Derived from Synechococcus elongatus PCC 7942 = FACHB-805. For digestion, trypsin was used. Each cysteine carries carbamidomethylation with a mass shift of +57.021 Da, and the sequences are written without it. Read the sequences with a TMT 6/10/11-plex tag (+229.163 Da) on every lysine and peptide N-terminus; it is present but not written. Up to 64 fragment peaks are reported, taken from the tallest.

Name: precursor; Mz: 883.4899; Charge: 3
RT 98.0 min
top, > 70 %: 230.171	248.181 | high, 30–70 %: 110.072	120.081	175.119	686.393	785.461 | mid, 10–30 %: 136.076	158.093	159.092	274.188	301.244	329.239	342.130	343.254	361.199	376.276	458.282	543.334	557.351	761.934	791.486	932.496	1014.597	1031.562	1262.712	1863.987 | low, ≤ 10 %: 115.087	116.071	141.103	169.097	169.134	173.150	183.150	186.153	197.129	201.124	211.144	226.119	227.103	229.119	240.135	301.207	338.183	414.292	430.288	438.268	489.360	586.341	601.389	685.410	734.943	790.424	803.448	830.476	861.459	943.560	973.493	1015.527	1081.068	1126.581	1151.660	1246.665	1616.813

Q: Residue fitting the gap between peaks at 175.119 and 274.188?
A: Between the peaks lies a gap of 99.069, matching valine (V), for which the residue mass is 99.068.

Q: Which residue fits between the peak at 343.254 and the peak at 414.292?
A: Gap of 71.038 observed, consistent with residue mass 71.037 for alanine (A).

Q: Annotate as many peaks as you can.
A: y1 175.12; y2 274.19; y8 830.48; y9 943.56; y10 1014.60; y11 1151.66; b1 343.25; b2 414.29; b3 543.33; b5 803.45; b7 1031.56; y1-NH3 158.09; PAA internal 240.14; immonium H 110.07; immonium Y 136.08; intact tag 230.17

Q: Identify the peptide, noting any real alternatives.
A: LAEPYIDPAAQVHAIASIIGDVR
Reliability: high

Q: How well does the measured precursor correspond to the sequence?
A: The expected m/z is 883.4918, making the error -2.2 ppm.

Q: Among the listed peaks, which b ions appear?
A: b1, b2, b3, b5 and b7.

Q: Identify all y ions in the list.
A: y1, y2, y8, y9, y10 and y11.